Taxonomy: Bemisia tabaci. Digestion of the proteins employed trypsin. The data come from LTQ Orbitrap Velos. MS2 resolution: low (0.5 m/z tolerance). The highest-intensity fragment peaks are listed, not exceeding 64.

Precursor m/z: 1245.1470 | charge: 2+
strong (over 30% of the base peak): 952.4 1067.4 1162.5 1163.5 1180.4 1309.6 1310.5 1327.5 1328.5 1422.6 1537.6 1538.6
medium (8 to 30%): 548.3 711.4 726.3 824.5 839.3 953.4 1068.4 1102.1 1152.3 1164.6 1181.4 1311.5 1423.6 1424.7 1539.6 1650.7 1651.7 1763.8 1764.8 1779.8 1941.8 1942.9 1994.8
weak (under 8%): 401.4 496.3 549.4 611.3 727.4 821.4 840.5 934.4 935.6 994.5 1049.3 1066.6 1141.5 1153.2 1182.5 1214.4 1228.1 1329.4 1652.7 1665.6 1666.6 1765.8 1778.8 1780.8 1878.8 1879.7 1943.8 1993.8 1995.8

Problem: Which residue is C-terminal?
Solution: R = arginine.

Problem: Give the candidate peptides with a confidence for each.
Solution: SVTHADDLLDIFPLQLYFPER
Chance of being right: 0.90

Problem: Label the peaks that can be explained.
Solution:
ion	m/z
y(9)	1162.5
y(10)	1309.6
b(12)	1327.5
b(11)	1180.4
y(10) isotope	1310.5
y(9) isotope	1163.5
y(12) or b(14)	1537.6
b(10)	1067.4
y(11)	1422.6
b(12) isotope	1328.5
y(7) or b(9)	952.4
b(11) isotope	1181.4
b(10) isotope	1068.4
y(11) isotope	1423.6
y(13)	1650.7
y(13) isotope	1651.7
y(19)++	1152.3
b(7)	726.3
b(8)	839.3
y(14) isotope	1764.8
y(4)	548.3
y(6)	824.5
y(14)	1763.8
b(17) isotope	1942.9
b(17)	1941.8
y(5)	711.4
b(8)-H2O	821.4
b(15)	1665.6
y(15)	1878.8
b(8) isotope	840.5
b(10)-H2O	1049.3
b(15) isotope	1666.6
b(16)	1778.8
y(15) isotope	1879.7
y(16)	1993.8
b(6)	611.3
b(7) isotope	727.4
b(5)	496.3
y(4) isotope	549.4